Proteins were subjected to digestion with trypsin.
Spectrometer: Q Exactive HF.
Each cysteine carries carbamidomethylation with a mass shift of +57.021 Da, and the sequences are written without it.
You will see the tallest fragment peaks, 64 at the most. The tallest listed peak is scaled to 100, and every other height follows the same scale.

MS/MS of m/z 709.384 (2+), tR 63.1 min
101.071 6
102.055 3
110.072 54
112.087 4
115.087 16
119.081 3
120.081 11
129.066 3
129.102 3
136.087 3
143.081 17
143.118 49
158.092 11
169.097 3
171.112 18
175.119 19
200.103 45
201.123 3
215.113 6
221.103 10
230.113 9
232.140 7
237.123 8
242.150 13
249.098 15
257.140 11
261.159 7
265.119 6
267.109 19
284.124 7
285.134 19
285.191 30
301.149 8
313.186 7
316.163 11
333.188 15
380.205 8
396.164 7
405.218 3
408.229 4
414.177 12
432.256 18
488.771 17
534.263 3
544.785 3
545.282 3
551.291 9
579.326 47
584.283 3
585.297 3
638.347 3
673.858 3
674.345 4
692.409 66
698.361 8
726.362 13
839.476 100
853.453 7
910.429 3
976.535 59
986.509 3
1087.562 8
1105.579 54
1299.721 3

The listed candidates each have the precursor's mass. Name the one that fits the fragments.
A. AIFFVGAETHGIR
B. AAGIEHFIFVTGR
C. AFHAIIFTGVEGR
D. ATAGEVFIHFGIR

The peptide is AAGIEHFIFVTGR (B). Compare the matched b and y ions: 2 for A, 17 for B, 3 for C and 3 for D.

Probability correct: 0.99
Assignments:
m/z 101.071: internal-AG-28
m/z 102.055: Imm-E
m/z 110.072: Imm-H
m/z 112.087: Imm-R-17
m/z 115.087: a2
m/z 120.081: Imm-F
m/z 129.066: internal-AG
m/z 143.081: b2
m/z 143.118: internal-GI-28
m/z 158.092: y1-17
m/z 171.112: internal-GI
m/z 175.119: y1
m/z 200.103: b3
m/z 201.123: internal-VT
m/z 215.113: y2-17
m/z 232.140: y2
m/z 242.150: internal-AGI
m/z 249.098: internal-EH-18
m/z 257.140: internal-HF-28
m/z 261.159: internal-FI
m/z 267.109: internal-EH
m/z 285.134: internal-HF
m/z 285.191: a4
m/z 313.186: b4
m/z 316.163: y3-17
m/z 333.188: y3
m/z 396.164: internal-EHF-18
m/z 408.229: internal-FIF
m/z 414.177: internal-EHF
m/z 432.256: y4
m/z 488.771: y8^2
m/z 544.785: y9-17^2
m/z 579.326: y5
m/z 638.347: y11^2
m/z 673.858: y12^2
m/z 692.409: y6
m/z 698.361: a7
m/z 726.362: b7
m/z 839.476: y7
m/z 976.535: y8
m/z 986.509: b9
m/z 1087.562: y9-18
m/z 1105.579: y9